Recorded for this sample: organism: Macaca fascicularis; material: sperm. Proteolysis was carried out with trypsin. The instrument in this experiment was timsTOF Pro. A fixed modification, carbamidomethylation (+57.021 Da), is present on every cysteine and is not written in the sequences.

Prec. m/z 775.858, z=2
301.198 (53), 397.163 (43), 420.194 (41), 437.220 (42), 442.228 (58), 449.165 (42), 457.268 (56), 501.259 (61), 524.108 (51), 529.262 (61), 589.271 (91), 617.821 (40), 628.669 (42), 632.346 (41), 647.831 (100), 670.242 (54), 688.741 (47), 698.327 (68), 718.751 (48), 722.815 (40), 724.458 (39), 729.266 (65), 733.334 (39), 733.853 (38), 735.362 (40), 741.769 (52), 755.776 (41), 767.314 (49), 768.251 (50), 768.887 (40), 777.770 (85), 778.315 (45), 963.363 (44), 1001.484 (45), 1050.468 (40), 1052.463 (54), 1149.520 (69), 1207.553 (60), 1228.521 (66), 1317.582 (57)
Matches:
1. SKEGVECEVINMR, 0.65
2. something unlisted, 0.35
Annotation:
301.198 53 n/a
397.163 43 n/a
420.194 41 y3
437.220 42 n/a
442.228 58 n/a
449.165 42 n/a
457.268 56 n/a
501.259 61 b5
524.108 51 n/a
529.262 61 n/a
589.271 91 n/a
617.821 40 n/a
628.669 42 n/a
632.346 41 y5
647.831 100 n/a
670.242 54 n/a
688.741 47 n/a
698.327 68 n/a
718.751 48 n/a
722.815 40 n/a
724.458 39 n/a
729.266 65 n/a
733.334 39 n/a
733.853 38 n/a
735.362 40 n/a
741.769 52 n/a
755.776 41 n/a
767.314 49 n/a
768.251 50 n/a
768.887 40 n/a
777.770 85 n/a
778.315 45 n/a
963.363 44 n/a
1001.484 45 n/a
1050.468 40 n/a
1052.463 54 n/a
1149.520 69 y9
1207.553 60 n/a
1228.521 66 b11-NH3
1317.582 57 y11-H2O